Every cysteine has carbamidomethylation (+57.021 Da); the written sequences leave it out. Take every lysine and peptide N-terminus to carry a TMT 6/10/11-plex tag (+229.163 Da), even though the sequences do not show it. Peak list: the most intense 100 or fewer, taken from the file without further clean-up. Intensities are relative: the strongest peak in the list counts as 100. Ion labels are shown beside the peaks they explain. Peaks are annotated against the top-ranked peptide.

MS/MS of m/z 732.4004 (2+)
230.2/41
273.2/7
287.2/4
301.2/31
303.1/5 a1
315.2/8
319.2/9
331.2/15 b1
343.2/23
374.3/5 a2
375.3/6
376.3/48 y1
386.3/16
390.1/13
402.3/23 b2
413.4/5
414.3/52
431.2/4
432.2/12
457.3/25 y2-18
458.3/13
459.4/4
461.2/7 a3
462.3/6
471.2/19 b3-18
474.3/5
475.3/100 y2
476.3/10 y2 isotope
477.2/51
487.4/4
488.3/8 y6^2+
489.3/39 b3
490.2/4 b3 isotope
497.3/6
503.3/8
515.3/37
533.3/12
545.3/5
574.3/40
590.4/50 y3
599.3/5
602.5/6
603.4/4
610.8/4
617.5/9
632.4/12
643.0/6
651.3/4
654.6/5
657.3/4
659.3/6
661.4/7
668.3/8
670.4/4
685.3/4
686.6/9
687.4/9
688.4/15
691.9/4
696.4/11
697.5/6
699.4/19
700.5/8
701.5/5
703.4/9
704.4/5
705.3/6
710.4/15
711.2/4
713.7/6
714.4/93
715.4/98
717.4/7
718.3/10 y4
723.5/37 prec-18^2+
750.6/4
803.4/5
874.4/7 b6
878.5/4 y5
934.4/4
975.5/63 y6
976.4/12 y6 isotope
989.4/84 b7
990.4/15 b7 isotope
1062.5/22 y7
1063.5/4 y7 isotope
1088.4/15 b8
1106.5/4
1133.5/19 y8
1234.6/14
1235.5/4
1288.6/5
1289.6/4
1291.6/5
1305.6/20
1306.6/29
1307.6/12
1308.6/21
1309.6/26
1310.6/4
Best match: TASPCQDVK
Conf.: 0.99
Modifications: only the fixed ones | Calculated mass: 1462.7856 Da | From protein: Protein Hook homolog 1 (Hook1, Q8BIL5) | Position in protein: 27-35 | Organism: Mus musculus | Observed mass: 1462.786 Da | Order not shown by the fragments: none

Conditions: The sample is from Mus musculus. Enzyme used for proteolysis: trypsin. Mass spectrometer Orbitrap Fusion Lumos, fragmentation CID. Fragment tolerance: 0.5 m/z.